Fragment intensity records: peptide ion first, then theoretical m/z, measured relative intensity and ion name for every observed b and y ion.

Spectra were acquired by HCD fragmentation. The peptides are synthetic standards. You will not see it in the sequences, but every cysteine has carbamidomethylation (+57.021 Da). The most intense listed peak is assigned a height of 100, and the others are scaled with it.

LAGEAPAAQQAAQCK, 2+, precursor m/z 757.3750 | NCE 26
147.113 1 y1
185.128 6 b2
242.150 5 b3
307.143 6 y2
371.193 11 b4
435.202 4 y3
442.230 17 b5
506.239 6 y4
536.764 37 y10++
539.282 2 b6
572.282 17 y11++
577.276 6 y5
610.320 3 b7
636.804 1 y12++
665.314 9 y13++
681.357 5 b8
700.833 4 y14++
705.335 6 y6
809.415 2 b9
833.393 9 y7
904.431 9 y8
937.474 2 b10
975.468 6 y9
1008.511 2 b11
1072.520 100 y10
1079.548 2 b12
1143.557 19 y11
1272.600 1 y12
1329.622 5 y13

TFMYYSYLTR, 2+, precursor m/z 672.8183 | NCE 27
175.119 4 y1
249.123 74 b2
276.167 5 y2
380.164 20 b3
389.251 4 y3
543.227 4 b4
548.760 4 y8++
552.314 8 y4
639.346 32 y5
802.409 72 y6
965.473 84 y7
1096.513 100 y8
1243.582 2 y9

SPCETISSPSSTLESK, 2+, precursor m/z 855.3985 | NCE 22
147.113 2 y1
185.092 1 b2
234.145 15 y2
345.123 2 b3
363.187 7 y3
474.165 21 b4
476.271 5 y4
575.213 26 b5
577.319 2 y5
664.351 2 y6
688.297 40 b6
763.356 32 y14++
775.329 25 b7
811.883 13 y15++
848.436 74 y8
862.361 24 b8
935.468 50 y9
1022.500 100 y10
1135.584 28 y11
1234.526 2 b12
1236.632 25 y12
1347.610 2 b13
1365.674 9 y13
1476.652 5 b14

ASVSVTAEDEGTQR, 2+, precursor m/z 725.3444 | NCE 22
159.076 2 b2
175.119 3 y1
258.145 3 b3
303.178 3 y2
345.177 11 b4
404.225 4 y3
444.245 12 b5
461.247 11 y4
503.725 3 y9++
545.293 7 b6
553.260 2 y10++
590.289 7 y5
596.776 9 y11++
616.330 4 b7
646.310 14 y12++
689.826 2 y13++
705.316 18 y6
745.373 3 b8
834.359 33 y7
860.400 3 b9
905.396 40 y8
989.442 4 b10
1006.444 100 y9
1046.464 1 b11
1105.512 16 y10
1147.511 1 b12
1192.544 26 y11
1275.570 1 b13

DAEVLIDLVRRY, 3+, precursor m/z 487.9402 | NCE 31
182.081 2 y1
187.071 30 b2
316.114 20 b3
353.722 19 y5++
411.235 9 y6++
415.182 3 b4
467.777 28 y7++
524.319 83 y8++
573.853 94 y9++
638.375 100 y10++
673.893 3 y11++
706.436 1 y5

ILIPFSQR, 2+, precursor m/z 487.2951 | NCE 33
175.119 3 y1
227.175 57 b2
317.669 24 y5++
340.259 2 b3
374.211 3 y6++
390.210 4 y3
537.278 7 y4
634.331 100 y5
747.415 19 y6
860.499 4 y7

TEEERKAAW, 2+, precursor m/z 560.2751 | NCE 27
205.097 38 y1
231.098 21 b2
276.134 44 y2
347.171 2 y3
360.140 5 b3
380.709 4 y6++
422.712 27 b7++
445.230 21 y7++
458.230 100 b8++
489.183 2 b4
509.751 10 y8++
631.367 7 y5
760.410 8 y6
773.379 8 b6
844.416 50 b7
889.453 27 y7
915.453 42 b8
1018.495 2 y8

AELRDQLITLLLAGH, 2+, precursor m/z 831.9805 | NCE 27
156.077 100 y1
201.087 1 b2
213.098 98 y2
284.135 67 y3
397.219 40 y4
470.272 5 b4
510.303 17 y5
520.790 15 b9++
577.332 27 b10++
585.299 3 b5
623.388 6 y6
633.874 33 b11++
690.417 9 b12++
713.358 2 b6
724.435 16 y7
725.935 5 b13++
731.941 66 y13++
754.446 3 b14++
826.442 8 b7
837.519 5 y8
939.526 21 b8
1040.573 15 b9
1078.662 2 y10
1153.658 25 b10
1193.689 2 y11
1266.742 36 b11
1379.826 40 b12
1450.863 49 b13
1507.884 62 b14